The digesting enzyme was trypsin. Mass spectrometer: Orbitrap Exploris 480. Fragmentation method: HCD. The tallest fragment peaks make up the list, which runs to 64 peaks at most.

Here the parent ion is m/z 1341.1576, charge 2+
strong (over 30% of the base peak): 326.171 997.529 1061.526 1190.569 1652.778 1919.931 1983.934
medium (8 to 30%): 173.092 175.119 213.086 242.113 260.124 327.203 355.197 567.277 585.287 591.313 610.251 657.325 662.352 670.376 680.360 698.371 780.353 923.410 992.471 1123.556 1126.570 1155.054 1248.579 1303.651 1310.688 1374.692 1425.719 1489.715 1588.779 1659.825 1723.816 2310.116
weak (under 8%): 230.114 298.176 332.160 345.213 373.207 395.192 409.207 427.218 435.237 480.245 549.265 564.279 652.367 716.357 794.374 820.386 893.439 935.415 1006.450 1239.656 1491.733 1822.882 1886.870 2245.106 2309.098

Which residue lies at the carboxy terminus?
R, that is, arginine.

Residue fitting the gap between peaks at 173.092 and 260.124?
A gap of 87.032 fits serine (S), residue mass 87.032.

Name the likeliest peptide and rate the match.
TASLPDLPYAYDALEPAISEEIM[Oxidation]R (99%)

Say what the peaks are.
mz,ion
173.092,b(2)
175.119,y(1)
213.086,int. PD
242.113,b(3)-H2O
260.124,b(3)
298.176,int. SLP
326.171,int. LPD
332.160,int. PYA
345.213,a(4)
355.197,b(4)-H2O
373.207,b(4)
435.237,y(3)
564.279,y(4)
567.277,b(6)-H2O
585.287,b(6)
610.251,int. PYAYD
657.325,int. PDLPYA
670.376,a(7)
680.360,b(7)-H2O
698.371,b(7)
716.357,y(6)-CH4SO
780.353,y(6)
893.439,y(7)
992.471,y(17)^2+
997.529,y(9)-CH4SO
1061.526,y(9)
1126.570,y(10)-CH4SO
1155.054,y(20)^2+
1190.569,y(10)
1239.656,y(11)-CH4SO
1303.651,y(11)
1310.688,y(12)-CH4SO
1374.692,y(12)
1425.719,y(13)-CH4SO
1489.715,y(13)
1491.733,b(14)
1588.779,y(14)-CH4SO
1652.778,y(14)
1659.825,y(15)-CH4SO
1723.816,y(15)
1822.882,y(16)-CH4SO
1886.870,y(16)
1919.931,y(17)-CH4SO
1983.934,y(17)
2245.106,y(20)-CH4SO
2309.098,y(20)
2310.116,y(20) iso1

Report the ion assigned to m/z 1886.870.
Ion y(16) is the peak at m/z 1886.870: the last 16 residues (YAYDALEPAISEEIMR), charge 1+.

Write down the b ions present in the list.
b2, b3, b4, b6, b7 and b14.

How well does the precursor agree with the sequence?
That is an error of +2.4 ppm, since the calculated m/z is 1341.1544.

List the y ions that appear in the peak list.
y1, y3, y4, y6, y7, y9, y10, y11, y12, y13, y14, y15, y16, y17 and y20.